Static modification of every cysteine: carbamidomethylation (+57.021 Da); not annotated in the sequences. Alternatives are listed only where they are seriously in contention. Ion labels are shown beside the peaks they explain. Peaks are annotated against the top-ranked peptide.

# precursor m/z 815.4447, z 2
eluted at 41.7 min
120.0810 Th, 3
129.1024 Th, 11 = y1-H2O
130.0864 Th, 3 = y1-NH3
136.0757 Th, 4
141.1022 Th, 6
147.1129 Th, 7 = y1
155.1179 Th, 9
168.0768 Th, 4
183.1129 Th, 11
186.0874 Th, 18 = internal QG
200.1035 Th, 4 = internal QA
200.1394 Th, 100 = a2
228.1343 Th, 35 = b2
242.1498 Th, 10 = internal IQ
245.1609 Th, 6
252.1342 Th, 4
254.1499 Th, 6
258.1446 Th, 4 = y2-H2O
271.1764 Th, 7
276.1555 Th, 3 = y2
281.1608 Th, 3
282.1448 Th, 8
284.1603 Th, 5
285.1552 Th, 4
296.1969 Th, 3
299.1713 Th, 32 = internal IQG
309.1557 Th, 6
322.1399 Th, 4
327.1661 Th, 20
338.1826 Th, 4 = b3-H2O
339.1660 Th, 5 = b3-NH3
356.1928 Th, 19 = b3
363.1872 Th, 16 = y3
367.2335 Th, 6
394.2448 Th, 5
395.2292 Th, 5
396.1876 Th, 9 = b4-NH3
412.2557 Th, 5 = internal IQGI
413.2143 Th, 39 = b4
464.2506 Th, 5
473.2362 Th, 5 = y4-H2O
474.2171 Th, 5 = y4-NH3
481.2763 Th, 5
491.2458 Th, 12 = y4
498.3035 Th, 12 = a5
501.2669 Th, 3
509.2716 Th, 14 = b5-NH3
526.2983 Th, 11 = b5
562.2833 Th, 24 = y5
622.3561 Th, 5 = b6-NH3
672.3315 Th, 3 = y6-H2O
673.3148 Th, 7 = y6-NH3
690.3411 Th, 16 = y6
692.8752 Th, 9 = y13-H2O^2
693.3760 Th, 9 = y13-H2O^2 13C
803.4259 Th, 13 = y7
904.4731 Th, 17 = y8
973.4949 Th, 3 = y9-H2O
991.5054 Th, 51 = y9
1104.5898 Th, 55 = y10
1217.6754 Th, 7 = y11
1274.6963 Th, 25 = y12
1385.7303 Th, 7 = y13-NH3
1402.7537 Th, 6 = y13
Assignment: NIQGIISTLQAQSEK 99%
Modifications: none
Monoisotopic mass: 1628.8733 Da
Precursor error: +0.9 ppm
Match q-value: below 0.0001
Neutral mass: 1628.875 Da

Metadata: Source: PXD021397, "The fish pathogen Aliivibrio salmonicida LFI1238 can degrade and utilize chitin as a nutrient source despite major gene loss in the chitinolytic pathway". Sample species: Aliivibrio salmonicida LFI1238. Sample details: strain: LFI1238; medium: minimal medium with 1% beta-chitin as sole carbon source; time: mid-exponential phase. Protease used: trypsin. Fragmentation by HCD; spectra measured on Q Exactive.